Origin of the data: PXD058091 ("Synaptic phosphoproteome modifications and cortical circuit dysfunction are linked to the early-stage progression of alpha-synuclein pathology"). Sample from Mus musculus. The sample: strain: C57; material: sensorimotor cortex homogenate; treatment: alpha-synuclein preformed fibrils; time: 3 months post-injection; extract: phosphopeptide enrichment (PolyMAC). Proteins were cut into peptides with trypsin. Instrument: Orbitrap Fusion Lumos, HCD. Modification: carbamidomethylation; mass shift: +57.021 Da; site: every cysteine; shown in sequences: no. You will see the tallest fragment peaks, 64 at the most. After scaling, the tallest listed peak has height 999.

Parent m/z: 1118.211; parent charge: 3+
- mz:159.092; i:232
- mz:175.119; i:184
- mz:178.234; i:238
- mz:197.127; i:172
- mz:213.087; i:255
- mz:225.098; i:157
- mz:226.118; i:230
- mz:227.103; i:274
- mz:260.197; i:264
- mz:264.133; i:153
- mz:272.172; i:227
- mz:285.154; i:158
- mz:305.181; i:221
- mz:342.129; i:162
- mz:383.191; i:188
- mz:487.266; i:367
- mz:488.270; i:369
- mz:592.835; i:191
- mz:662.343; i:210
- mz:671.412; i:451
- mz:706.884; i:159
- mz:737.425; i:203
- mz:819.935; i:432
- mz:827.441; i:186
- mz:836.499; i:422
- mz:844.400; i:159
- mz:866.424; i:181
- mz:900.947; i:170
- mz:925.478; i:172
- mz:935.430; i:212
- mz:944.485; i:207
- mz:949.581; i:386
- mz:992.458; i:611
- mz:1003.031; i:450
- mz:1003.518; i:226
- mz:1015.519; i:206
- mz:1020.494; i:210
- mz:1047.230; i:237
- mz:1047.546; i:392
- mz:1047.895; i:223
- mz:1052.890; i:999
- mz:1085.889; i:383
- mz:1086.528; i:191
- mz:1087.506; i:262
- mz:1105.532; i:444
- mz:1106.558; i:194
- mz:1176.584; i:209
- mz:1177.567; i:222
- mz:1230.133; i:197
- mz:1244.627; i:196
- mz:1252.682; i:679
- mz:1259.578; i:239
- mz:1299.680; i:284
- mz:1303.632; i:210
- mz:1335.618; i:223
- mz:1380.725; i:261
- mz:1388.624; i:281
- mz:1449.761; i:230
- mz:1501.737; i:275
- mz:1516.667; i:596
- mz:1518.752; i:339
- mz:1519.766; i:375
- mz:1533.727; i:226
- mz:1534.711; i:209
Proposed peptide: RPTPATLVLTSDQS(ph)S(ph)PEIDEDRIPNSLLK [very likely]
Calculated mass: 3351.6000 Da; Explained intensity: 22%; Backbone bonds with an ion: 11 of 28; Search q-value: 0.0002; Taxon: Mus musculus
Peak assignments: 260.20 -> y2, 592.84 -> y10^2, 671.41 -> y6, 706.88 -> y12^2, 737.43 -> b7, 819.94 -> y14^2, 836.50 -> b8, 949.58 -> b9, 1252.68 -> b12, 1299.68 -> y11, 1380.73 -> b13, 1449.76 -> b14-98